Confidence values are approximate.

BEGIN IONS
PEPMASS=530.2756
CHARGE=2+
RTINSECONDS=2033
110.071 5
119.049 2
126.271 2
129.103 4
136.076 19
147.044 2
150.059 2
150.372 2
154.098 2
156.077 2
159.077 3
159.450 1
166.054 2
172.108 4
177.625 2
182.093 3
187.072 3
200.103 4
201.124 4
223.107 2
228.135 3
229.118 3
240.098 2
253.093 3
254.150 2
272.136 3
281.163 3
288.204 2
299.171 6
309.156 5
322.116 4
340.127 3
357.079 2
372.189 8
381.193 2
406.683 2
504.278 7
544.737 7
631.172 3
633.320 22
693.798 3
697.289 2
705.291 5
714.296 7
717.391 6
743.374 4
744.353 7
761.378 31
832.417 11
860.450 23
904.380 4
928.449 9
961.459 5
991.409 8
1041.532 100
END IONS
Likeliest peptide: QAVQESERL (0.99)
PTMs: none
Monoisotopic mass: 1058.5356 Da
Precursor mass error: +1.0 ppm
Share of listed intensity explained: 35%
Backbone bonds with an ion: 6 of 8
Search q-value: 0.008
Protein match: Pleckstrin homology-like domain family B member 1 (PHLDB1, Q86UU1)
Neutral mass: 1058.537 Da
Peak labels: {"a2": 172.108, "b2-H2O": 182.093, "b2": 200.103, "b3-H2O": 281.163, "y2": 288.204, "b3": 299.171, "y6-H2O++": 372.189, "y6++": 381.193, "y4": 504.278, "y5": 633.320, "y6-H2O": 743.374, "y6-NH3": 744.353, "y6": 761.378, "y7": 860.450, "b8": 928.449}

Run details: Sampled organism(s): Homo sapiens. Conditions of this sample: material: primary tumor tissue (large intestine); clinical group: colorectal adenocarcinoma; extract: HLA class I peptides (W6/32 immunoprecipitation). The peptides went into the measurement without being digested by a protease. Instrument: Orbitrap Ascend.